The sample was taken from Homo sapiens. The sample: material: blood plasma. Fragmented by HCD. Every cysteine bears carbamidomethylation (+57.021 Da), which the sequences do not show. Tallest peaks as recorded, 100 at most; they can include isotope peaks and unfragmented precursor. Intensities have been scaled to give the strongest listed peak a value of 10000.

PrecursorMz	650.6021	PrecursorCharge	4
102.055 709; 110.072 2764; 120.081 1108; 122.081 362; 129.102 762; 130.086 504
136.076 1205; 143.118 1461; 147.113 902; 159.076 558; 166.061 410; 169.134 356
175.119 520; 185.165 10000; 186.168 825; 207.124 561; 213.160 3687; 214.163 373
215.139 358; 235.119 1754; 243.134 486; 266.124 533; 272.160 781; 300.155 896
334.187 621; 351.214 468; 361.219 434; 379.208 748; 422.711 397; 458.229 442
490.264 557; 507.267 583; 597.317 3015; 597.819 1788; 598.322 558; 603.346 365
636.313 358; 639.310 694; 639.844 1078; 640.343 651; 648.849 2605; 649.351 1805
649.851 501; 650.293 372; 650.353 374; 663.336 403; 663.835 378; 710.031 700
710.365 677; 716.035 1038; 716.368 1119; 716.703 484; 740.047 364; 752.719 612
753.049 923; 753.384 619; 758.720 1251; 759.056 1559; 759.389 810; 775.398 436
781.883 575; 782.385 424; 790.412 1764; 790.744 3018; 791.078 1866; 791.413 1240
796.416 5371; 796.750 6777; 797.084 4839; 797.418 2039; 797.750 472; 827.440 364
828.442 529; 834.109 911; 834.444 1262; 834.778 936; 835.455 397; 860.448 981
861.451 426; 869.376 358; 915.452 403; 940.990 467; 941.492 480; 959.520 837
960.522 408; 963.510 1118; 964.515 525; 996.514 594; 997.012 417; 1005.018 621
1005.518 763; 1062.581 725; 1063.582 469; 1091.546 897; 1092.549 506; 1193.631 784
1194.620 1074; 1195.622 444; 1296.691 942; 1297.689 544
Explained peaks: 102.055 [E immonium]; 110.072 [H immonium]; 185.165 [a2]; 186.168 [a2 iso1]; 213.160 [b2]; 214.163 [b2 iso1]; 215.139 [internal-LE-CO]; 243.134 [internal-LE]; 266.124 [internal-HQ]; 379.208 [internal-LGAH]; 603.346 [y5]; 639.844 [y11-H2O^2]; 640.343 [y11-H2O^2 iso1]; 648.849 [y11^2]; 649.351 [y11^2 iso1]; 649.851 [y11^2 iso2]; 650.353 [y11^2 iso3]; 716.035 [y18^3]; 716.368 [y18^3 iso1]; 716.703 [y18^3 iso2]; 758.720 [y20^3]; 759.056 [y20^3 iso1]; 759.389 [y20^3 iso2]; 796.416 [y21^3]; 796.750 [y21^3 iso1]; 797.084 [y21^3 iso2]; 797.418 [y21^3 iso3]; 834.109 [y22^3]; 834.444 [y22^3 iso1]; 834.778 [y22^3 iso2]; 940.990 [y16^2]; 941.492 [y16^2 iso1]; 996.514 [y17-NH3^2]; 997.012 [y17-NH3^2 iso1]; 1005.018 [y17^2]; 1005.518 [y17^2 iso1]; 1296.691 [y11]; 1297.689 [y11 iso1]
Top candidate: VILGAHQEVNLESHVQEIEVSRL
Match confidence: very high, 98%
Other contenders: none
PTMs: none | Molecular formula: C113H187N33O37 | Calculated mass: 2598.3766 Da | Explained intensity: 56% | Cleavages seen: 8 of 22 | Organism: Homo sapiens | Measured neutral mass: 2598.379 Da | Residues the ladder does not order: G4-A5, E8-E12, S13-I18, E19-L23